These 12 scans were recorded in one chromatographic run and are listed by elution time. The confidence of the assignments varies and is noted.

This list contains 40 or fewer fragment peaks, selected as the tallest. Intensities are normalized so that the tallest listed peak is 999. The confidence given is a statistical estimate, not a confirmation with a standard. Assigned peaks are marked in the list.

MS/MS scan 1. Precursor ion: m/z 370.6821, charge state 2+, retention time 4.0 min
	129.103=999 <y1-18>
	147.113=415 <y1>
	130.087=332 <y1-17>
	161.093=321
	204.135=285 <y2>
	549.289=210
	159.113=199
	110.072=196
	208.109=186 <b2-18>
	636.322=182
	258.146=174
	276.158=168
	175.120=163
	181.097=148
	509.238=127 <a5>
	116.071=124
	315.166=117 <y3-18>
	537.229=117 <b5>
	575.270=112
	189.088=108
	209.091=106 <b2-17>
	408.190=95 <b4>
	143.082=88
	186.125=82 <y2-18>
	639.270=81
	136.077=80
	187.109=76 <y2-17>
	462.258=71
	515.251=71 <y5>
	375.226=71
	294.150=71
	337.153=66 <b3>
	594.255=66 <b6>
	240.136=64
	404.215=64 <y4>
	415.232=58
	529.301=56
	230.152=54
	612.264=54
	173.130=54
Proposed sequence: QPE(-h2o)AEGK (70%) or QPEAE(-h2o)GK (20%)
Same sequence; the site is what is uncertain.

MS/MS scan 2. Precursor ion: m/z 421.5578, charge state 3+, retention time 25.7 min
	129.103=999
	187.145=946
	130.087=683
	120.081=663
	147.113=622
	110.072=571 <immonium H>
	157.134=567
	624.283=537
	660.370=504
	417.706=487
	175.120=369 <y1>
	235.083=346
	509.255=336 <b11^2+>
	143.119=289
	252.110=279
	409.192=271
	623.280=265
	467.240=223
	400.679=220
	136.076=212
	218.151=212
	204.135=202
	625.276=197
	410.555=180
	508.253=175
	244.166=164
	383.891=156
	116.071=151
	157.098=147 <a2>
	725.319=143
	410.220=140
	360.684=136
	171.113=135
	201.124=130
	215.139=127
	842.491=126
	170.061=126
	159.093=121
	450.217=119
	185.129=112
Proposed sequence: PSPTGNLHVGGAR (25%) or IARMEESVAAGK selected as M+1 (10%)
More than one sequence is compatible with the scan.

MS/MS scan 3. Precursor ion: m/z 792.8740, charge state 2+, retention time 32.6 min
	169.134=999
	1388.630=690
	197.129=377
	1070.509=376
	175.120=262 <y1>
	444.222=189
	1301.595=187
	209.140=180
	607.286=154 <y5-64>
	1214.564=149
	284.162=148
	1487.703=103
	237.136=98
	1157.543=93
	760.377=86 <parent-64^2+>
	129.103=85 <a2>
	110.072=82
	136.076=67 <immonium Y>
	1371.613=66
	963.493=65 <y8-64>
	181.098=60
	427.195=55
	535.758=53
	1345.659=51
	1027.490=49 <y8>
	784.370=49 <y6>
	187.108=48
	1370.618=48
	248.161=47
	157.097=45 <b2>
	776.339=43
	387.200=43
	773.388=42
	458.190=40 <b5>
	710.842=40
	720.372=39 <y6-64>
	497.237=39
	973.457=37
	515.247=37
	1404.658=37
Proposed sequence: VGADDVDKIDM(ox)AYR selected as M+1 (70%)

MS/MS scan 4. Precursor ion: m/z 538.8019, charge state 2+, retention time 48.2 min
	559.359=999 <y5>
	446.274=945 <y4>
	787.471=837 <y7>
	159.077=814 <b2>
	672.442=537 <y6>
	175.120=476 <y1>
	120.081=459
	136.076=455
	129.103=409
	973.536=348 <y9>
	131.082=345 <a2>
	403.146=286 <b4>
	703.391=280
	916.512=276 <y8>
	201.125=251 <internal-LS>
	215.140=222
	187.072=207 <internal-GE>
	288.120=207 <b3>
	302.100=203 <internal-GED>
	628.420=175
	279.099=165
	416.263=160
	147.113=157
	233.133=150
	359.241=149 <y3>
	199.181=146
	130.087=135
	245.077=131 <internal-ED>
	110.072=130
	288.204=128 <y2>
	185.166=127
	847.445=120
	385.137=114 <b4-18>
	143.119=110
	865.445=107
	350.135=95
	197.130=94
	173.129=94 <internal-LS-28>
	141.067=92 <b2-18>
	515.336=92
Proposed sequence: TGEDLLSAIR selected as M+2 (90%)

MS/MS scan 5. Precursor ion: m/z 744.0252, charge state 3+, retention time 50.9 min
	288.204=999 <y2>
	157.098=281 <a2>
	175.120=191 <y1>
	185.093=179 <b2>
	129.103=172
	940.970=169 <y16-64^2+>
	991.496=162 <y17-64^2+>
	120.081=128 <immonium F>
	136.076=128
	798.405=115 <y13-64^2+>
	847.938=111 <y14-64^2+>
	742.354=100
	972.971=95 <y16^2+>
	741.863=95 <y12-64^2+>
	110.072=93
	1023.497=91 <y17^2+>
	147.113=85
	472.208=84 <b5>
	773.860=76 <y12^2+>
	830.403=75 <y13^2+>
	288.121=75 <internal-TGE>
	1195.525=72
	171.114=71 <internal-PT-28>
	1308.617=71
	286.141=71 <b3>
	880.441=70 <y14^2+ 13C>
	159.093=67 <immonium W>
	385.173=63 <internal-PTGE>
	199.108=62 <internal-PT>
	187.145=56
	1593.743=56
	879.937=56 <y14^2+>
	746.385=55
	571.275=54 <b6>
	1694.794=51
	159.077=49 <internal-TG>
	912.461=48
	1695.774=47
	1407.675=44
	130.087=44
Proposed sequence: SPTGEVIFGGETM(ox)RFW(ox)DLR (35%)

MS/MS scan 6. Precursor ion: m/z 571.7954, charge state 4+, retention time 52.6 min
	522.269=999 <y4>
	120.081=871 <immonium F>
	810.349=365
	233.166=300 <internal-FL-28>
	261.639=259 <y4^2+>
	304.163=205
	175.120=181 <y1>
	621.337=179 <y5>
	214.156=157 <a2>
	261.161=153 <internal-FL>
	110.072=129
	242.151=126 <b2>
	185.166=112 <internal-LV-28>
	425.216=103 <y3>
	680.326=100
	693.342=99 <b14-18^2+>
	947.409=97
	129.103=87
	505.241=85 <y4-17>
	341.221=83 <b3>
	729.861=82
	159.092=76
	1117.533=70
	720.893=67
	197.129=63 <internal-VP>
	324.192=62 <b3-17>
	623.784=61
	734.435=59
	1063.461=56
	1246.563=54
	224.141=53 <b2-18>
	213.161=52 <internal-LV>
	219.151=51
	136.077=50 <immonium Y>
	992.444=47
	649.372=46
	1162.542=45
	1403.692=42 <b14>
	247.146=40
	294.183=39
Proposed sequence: QLVASGKPESFSGDFLVPSYR (85%)

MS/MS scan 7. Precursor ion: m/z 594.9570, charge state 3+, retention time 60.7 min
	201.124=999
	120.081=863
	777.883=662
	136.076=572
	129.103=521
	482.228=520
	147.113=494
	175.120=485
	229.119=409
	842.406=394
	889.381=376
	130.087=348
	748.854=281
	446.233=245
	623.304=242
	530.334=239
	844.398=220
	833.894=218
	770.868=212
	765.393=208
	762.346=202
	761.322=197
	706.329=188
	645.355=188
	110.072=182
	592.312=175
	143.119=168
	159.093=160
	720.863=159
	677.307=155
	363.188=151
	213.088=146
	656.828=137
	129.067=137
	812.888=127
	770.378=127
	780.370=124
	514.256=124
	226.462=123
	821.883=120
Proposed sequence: not identified

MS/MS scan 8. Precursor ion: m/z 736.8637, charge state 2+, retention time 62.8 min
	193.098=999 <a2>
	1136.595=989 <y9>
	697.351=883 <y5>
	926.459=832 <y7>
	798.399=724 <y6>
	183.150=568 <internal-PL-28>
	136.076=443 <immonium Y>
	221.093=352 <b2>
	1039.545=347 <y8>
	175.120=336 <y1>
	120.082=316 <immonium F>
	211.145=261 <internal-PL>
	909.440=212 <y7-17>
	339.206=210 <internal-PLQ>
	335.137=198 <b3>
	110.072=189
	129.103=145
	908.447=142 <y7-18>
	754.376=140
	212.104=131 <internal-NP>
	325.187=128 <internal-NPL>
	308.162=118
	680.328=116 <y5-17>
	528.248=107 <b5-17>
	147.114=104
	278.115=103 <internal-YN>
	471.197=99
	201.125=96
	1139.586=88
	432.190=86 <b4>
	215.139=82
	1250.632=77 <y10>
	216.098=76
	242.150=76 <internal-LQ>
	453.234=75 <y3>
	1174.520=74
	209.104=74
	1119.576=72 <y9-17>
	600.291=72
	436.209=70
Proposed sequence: GYNPLQTPFFMR selected as M+2 (99%)

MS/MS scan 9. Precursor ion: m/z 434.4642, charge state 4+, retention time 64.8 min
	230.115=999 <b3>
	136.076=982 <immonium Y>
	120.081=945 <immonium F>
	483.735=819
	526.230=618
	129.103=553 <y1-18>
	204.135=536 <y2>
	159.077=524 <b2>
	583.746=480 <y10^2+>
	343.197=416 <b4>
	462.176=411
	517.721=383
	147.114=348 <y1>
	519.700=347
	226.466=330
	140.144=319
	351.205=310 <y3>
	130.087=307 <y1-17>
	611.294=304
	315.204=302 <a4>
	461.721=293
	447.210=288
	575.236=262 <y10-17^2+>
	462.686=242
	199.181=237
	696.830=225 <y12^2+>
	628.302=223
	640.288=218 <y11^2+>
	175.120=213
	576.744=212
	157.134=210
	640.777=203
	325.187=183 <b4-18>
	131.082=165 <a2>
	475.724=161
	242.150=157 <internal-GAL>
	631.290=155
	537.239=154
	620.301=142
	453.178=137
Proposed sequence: TGALLLDGNTLNYFGK with a calcium ion in place of two protons (+37.947 Da) (unlocalised) (90%)

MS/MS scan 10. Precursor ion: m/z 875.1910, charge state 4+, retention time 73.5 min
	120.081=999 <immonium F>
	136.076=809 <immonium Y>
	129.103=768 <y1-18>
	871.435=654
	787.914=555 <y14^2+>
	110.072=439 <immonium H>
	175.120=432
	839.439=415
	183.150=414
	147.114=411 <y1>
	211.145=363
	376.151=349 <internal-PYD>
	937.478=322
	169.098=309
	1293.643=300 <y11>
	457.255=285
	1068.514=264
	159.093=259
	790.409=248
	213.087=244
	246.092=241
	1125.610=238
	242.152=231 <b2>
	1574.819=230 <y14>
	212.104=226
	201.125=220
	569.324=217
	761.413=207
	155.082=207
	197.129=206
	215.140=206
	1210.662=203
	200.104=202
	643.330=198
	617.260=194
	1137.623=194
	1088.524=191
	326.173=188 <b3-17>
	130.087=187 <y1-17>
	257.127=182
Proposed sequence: LQTFSLPDLPYDYGALEPAISGDIMQLHHQK (60%)

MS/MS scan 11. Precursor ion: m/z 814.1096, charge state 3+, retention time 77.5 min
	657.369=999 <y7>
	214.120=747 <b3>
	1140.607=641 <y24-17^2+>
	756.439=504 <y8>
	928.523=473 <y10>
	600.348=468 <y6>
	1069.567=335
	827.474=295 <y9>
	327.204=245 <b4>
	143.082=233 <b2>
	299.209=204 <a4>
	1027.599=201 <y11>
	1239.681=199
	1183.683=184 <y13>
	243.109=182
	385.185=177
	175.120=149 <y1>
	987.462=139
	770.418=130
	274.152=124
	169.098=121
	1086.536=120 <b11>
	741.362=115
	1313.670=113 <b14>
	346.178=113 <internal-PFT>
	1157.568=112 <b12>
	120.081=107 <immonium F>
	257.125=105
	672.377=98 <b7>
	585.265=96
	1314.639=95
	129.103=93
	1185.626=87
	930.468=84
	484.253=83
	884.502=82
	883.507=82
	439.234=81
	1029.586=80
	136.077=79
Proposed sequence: AAALPFTPGMEAVGVVTAVGPGLTGR selected as M+1 (99%)

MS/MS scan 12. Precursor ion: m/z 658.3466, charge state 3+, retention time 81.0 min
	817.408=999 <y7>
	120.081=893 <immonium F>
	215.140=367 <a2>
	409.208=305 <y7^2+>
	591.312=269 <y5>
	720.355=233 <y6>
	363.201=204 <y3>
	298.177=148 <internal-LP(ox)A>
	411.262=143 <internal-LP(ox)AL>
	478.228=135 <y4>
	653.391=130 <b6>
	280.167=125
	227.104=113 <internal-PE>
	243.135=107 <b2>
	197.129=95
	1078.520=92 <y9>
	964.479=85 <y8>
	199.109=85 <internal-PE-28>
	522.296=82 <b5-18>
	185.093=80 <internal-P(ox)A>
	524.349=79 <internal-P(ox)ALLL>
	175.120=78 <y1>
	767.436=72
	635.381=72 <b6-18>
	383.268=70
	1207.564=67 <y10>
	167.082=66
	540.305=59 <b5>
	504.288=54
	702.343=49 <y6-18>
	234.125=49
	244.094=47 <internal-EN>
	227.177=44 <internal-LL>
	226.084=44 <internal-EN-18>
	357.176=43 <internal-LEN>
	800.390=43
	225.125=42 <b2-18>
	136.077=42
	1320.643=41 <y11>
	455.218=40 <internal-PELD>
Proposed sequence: ELP(ox)ALLLENFPELDTSR (70%)

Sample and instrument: The proteins underwent trypsin digestion. How were the ions fragmented? By HCD.